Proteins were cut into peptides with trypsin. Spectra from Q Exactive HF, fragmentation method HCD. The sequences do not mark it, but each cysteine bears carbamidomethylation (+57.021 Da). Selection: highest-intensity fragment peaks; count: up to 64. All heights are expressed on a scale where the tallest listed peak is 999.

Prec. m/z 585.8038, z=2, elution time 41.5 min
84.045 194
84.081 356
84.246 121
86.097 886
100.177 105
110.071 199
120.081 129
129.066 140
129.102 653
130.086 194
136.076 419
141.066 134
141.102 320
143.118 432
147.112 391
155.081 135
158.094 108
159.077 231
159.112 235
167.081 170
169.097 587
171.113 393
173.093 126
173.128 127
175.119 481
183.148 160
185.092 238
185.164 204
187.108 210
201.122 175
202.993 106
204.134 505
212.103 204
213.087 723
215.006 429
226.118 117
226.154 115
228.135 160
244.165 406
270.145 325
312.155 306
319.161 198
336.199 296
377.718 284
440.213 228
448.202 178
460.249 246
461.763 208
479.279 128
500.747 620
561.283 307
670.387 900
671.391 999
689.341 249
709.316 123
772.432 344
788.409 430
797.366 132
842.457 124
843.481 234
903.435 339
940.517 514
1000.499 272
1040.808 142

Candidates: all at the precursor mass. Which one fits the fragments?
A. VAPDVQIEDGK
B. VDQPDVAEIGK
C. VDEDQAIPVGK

VAPDVQIEDGK, candidate A.

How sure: 0.99
Labelled peaks: 86.097 Imm-L/I; 129.102 y1-H2O; 500.747 y9 2+; 204.134 y2; 143.118 a2; 788.409 y7; 171.113 b2; 147.112 y1; 84.081 Imm-K-NH3; 903.435 y8; 561.283 y5; 312.155 int(PDV); 1000.499 y9; 689.341 y6; 440.213 int(PDVQ); 187.108 y2-NH3; 319.161 y3; 84.045 Imm-E-H2O; 130.086 y1-NH3; 448.202 y4